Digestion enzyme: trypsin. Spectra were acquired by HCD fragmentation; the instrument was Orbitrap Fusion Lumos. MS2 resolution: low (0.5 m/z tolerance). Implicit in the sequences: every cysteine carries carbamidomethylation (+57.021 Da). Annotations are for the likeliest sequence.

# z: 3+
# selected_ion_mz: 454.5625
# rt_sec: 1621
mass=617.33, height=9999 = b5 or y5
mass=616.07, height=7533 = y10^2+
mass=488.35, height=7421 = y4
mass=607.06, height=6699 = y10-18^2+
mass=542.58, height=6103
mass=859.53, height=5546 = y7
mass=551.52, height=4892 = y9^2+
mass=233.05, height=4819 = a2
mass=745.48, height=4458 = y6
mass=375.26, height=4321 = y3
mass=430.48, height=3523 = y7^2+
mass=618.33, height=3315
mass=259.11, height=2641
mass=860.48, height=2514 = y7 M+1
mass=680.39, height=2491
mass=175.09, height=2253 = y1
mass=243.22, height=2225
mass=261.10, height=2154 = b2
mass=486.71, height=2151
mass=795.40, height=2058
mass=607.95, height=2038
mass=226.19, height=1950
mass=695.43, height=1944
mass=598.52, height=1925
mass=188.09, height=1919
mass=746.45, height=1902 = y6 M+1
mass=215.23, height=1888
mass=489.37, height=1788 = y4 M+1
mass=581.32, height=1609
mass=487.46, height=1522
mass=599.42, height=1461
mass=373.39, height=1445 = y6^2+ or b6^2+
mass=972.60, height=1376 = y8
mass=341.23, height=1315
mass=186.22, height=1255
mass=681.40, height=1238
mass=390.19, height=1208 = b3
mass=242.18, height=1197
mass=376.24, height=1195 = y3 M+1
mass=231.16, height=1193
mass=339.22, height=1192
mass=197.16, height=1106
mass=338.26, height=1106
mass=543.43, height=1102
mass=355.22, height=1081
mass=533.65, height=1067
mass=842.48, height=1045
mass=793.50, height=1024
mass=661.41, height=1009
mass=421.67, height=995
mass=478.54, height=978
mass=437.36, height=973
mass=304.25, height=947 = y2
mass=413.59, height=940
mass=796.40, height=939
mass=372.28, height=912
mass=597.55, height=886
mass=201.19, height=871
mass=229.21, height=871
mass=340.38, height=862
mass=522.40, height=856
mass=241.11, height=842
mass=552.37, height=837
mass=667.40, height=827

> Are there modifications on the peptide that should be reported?
No, none to report.

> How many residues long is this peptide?
The peptide is 11 residues long.

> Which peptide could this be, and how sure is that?
MEEINKELAER
Assignment confidence: 0.99